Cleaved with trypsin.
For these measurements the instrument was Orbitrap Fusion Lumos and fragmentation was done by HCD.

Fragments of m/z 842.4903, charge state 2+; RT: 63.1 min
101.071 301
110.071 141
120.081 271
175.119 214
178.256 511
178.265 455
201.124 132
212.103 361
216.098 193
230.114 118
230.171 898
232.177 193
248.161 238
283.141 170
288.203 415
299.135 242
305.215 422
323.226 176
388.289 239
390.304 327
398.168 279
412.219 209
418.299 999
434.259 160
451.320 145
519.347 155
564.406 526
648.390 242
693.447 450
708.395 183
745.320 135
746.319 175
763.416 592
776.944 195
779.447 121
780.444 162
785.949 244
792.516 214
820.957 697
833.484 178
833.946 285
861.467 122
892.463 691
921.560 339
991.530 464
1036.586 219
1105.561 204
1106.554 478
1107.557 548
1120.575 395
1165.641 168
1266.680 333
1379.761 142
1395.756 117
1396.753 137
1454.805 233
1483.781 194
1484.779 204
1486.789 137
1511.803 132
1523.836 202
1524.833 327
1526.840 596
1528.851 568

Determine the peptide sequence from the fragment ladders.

In neutral form, the 2+ precursor at m/z 842.4903 has a mass of 1682.966 Da.

y series, C-terminal end first, starting from the mass of water plus a proton (19.018):
y2 564.406: +545.388 = possibly K(+304.21) + L/I (order not shown)
y3 693.447: +129.041 = E
y4 792.516: +99.069 = V
y5 921.560: +129.044 = E
y6 1036.586: +115.026 = D
y7 1165.641: +129.055 = E
y8 1266.680: +101.039 = T
Subtract the last y ion from the whole peptide (MH+): 417.29 = L/I with the terminal +304.21

b series, read from the N-terminus, beginning at a proton (1.007):
b1 418.299: +417.292 = L/I with the terminal +304.21
b2 519.347: +101.048 = T
b3 648.390: +129.043 = E
b4 763.416: +115.026 = D
b5 892.463: +129.047 = E
b6 991.530: +99.067 = V
b7 1120.575: +129.045 = E
Mass difference, last b ion to MH+ minus H2O: 545.39 = possibly K(+304.21) + L/I (order not shown)

Together the steps give [+304.2071]-LTEDEVE(545.388 Da), with each open stretch written as its mass. I and L are not distinguished.

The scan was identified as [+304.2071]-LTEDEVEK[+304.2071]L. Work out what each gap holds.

545.388 Da is K[+304.2071]L, whose residues add up to 545.386.
The peptide's calculated mass is 1682.959 Da.

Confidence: 99%
Peak labels: {"y2": 564.406, "y3": 693.447, "y4": 792.516, "y5": 921.560, "y6": 1036.586, "y7": 1165.641, "y8": 1266.680, "b1": 418.299, "b2": 519.347, "b3": 648.390, "b4": 763.416, "b5": 892.463, "b6": 991.530, "b7": 1120.575, "b8 2+": 776.944, "a1": 390.304, "precursor-H2O 2+": 833.484, "whole tag": 305.215}